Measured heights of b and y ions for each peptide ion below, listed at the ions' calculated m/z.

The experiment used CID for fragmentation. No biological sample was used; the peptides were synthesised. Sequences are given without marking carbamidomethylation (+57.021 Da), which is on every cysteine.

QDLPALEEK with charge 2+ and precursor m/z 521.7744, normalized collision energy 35
244.093	9	b(2)
276.155	17	y(2)
343.690	86	y(6)²⁺
357.177	21	b(3)
400.232	8	y(7)²⁺
405.198	30	y(3)
589.319	17	y(5)
638.351	1	b(6)
686.372	100	y(6)
767.393	4	b(7)
799.456	17	y(7)
896.436	1	b(8)
914.483	3	y(8)

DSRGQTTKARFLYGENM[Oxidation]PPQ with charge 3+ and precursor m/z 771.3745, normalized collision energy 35
244.129	3	y(2)
341.182	23	y(3)
488.217	1	y(4)
681.368	7	b(12)²⁺
762.900	5	b(13)²⁺
788.324	1	y(7)
791.410	1	b(14)²⁺
855.932	9	b(15)²⁺
912.953	11	b(16)²⁺
945.475	2	b(9)
951.388	2	y(8)
977.478	8	y(17)²⁺
986.471	100	b(17)²⁺
1034.997	2	b(18)²⁺

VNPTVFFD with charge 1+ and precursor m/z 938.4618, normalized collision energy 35
412.219	5	b(4)
511.287	31	b(5)
527.250	3	y(4)
658.356	50	b(6)
725.350	100	y(6)
805.424	74	b(7)
839.393	5	y(7)

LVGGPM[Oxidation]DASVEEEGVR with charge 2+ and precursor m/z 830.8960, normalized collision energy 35
274.187	1	y(2)
327.203	2	b(4)
331.209	7	y(3)
424.255	2	b(5)
460.251	8	y(4)
545.754	4	y(10)²⁺
571.291	5	b(6)
589.294	14	y(5)
667.798	21	y(12)²⁺
686.318	5	b(7)
696.309	22	y(13)²⁺
718.337	49	y(6)
724.820	100	y(14)²⁺
757.355	5	b(8)
774.354	12	y(15)²⁺
817.405	17	y(7)
844.387	2	b(9)
904.437	32	y(8)
943.455	3	b(10)
975.474	15	y(9)
1072.498	4	b(11)
1090.501	11	y(10)
1201.541	1	b(12)
1237.536	2	y(11)
1330.583	2	b(13)
1334.589	3	y(12)
1387.605	3	b(14)
1391.611	4	y(13)
1448.632	5	y(14)
1486.673	3	b(15)

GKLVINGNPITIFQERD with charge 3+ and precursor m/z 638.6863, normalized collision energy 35
186.124	1	b(2)
290.146	7	y(2)
299.208	1	b(3)
341.716	3	b(7)²⁺
347.661	8	y(5)²⁺
398.276	10	b(4)
404.203	10	y(6)²⁺
419.188	27	y(3)
447.264	23	b(9)²⁺
454.727	25	y(7)²⁺
503.806	46	b(10)²⁺
511.360	15	b(5)
547.247	54	y(4)
554.330	39	b(11)²⁺
559.796	34	y(9)²⁺
610.872	87	b(12)²⁺
616.817	13	y(10)²⁺
625.403	20	b(6)
682.425	6	b(7)
684.406	13	b(13)²⁺
694.315	82	y(5)
702.349	6	y(12)²⁺
748.435	23	b(14)²⁺
758.891	21	y(13)²⁺
796.468	18	b(8)
807.400	38	y(6)
808.426	27	y(14)²⁺
812.956	4	b(15)²⁺
864.968	7	y(15)²⁺
891.007	11	b(16)²⁺
893.520	11	b(9)
908.447	100	y(7)
1006.604	13	b(10)
1021.531	1	y(8)
1107.652	6	b(11)
1118.584	3	y(9)
1220.736	3	b(12)